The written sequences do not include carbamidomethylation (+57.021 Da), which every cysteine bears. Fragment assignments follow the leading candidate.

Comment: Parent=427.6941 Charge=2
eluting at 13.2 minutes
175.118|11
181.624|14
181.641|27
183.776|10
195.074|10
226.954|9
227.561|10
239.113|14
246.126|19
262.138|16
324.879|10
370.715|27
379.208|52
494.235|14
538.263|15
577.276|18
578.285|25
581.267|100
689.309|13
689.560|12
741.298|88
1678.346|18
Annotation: 175.118 y1 +R | 379.208 y3 +GF | 494.235 y4 +D | 581.267 y5 +S | 741.298 y6 +C | 246.126 a2
What it could be:
1. ICSDGFR (confidence 99%)
Calculated mass: 853.3752 Da
Matched intensity: 53%
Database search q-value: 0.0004
Neutral mass: 853.374 Da
Residues the ladder does not order: G5-F6

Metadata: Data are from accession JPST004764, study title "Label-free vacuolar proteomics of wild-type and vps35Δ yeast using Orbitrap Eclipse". Material from Saccharomyces cerevisiae was analysed. The study asks which proteins, especially retromer cargoes, accumulate in the vacuole when the retromer subunit Vps35 is missing. Vacuoles were isolated from wild-type and vps35 deletion budding yeast grown to stationary phase and compared by label-free proteomics. Recorded for this sample: strain: BY4741; material: isolated vacuoles; genotype: vps35 deletion; time: stationary phase. The peptides come from proteins digested with trypsin. Fragment spectra were generated by HCD and measured on Orbitrap Eclipse.